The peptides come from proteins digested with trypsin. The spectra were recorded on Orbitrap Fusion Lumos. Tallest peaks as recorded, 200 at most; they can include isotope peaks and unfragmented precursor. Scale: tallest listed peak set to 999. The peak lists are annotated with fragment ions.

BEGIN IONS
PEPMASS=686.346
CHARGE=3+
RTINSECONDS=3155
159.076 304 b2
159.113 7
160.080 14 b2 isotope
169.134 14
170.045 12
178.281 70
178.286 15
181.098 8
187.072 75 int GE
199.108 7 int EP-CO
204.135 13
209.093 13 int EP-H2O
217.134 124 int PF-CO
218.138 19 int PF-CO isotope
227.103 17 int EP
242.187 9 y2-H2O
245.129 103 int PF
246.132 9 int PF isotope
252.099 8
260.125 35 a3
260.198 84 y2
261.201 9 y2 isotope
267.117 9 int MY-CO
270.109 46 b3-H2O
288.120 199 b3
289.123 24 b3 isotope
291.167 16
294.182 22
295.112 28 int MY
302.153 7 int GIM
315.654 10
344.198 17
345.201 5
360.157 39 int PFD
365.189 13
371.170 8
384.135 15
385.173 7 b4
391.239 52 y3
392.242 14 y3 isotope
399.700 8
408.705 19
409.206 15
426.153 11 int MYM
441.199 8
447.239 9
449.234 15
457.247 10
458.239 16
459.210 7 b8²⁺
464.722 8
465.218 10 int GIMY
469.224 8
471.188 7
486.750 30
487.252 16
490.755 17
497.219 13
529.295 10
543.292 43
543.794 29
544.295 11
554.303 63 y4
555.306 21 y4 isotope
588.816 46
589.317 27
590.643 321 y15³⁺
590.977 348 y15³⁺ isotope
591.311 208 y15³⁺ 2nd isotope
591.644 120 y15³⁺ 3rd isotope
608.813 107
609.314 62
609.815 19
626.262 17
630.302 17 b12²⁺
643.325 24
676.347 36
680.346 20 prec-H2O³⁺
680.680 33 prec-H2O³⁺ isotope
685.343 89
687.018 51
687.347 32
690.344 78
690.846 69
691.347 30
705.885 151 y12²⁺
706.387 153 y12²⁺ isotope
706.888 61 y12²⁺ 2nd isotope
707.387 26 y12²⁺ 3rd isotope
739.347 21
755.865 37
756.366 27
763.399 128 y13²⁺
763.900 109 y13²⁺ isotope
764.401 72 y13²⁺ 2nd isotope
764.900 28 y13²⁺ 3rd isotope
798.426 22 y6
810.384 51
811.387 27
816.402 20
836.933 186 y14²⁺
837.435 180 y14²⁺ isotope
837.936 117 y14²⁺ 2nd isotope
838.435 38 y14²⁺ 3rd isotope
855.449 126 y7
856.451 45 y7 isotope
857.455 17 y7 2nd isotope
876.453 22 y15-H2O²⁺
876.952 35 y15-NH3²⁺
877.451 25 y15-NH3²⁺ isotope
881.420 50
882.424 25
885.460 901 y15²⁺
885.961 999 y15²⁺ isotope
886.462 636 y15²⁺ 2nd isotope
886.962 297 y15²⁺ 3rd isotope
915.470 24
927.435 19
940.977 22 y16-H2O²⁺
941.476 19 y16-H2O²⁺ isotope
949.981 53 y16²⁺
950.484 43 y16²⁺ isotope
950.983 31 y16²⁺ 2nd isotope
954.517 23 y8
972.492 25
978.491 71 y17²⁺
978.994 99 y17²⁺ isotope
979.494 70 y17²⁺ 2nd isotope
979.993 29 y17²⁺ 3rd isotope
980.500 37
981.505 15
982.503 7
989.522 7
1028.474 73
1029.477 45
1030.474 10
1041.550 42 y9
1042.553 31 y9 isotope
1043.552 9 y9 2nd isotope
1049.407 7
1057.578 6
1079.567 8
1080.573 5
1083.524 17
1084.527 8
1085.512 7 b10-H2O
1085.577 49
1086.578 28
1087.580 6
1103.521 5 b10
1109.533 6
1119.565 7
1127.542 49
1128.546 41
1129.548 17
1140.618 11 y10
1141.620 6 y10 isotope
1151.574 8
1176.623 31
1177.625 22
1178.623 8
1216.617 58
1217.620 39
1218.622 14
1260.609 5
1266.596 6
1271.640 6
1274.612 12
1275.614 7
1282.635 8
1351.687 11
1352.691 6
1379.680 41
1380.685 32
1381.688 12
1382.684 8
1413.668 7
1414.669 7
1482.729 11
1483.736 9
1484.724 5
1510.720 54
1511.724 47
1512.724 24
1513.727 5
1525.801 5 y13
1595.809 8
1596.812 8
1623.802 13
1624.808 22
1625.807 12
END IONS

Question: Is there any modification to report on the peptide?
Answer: No, there is none to report.

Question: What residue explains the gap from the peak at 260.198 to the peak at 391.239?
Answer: Delta = 131.041; match: methionine (M) (residue mass 131.040).

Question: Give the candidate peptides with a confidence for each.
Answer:
* TGEPFDNRVSVGIMYMIK (near certain, 99%)